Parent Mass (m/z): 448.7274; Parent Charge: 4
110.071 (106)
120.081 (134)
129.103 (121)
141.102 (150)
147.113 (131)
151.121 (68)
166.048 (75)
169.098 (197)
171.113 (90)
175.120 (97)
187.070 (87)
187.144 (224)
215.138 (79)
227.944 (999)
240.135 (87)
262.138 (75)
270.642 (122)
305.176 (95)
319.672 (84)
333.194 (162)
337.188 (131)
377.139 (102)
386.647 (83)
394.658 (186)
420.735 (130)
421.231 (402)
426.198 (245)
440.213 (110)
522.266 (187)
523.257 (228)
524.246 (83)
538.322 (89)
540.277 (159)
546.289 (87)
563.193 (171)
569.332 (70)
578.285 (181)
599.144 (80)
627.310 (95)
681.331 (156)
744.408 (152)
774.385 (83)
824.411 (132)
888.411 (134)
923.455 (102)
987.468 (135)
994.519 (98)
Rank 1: QKEGPPPAVDGM[Oxidation]HVWK
Estimated confidence: strong, 90%
PTMs: oxidation on M12
Elemental formula: C80H122N22O23S
Monoisotopic mass: 1790.8774 Da
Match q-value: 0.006
Taxon: Mus musculus
Precursor neutral mass: 1790.880 Da
Assigned peaks:
147.113  y1
333.194  y2
888.411  y7
987.468  y8
578.285  y10^2
540.277  b5
270.642  b5^2
129.103  y1-18
824.411  y7-64
546.289  y10-64^2
240.135  b2-17
120.081  b2-18^2
426.198  b4-17
522.266  b5-18
523.257  b5-17
440.213  PAVDG internal
110.071  immonium H

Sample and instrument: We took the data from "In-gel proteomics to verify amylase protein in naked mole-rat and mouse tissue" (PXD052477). The study's record names Mus musculus and Heterocephalus glaber. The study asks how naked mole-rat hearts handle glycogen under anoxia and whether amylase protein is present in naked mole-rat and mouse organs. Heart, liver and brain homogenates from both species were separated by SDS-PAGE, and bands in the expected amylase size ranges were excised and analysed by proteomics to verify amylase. Tissue homogenized in RIPA, SDS-PAGE, gel bands (22-65 kDa) excised, reduced, alkylated, trypsin digested, StageTip cleanup; nanoLC C18 on Orbitrap Exploris 480 with FAIMS (-40/-60 V), DDA top 12. Sample details: extract: in-gel tryptic digest. For digestion, trypsin was used. Fragment spectra were generated by HCD and measured on Orbitrap Exploris 480.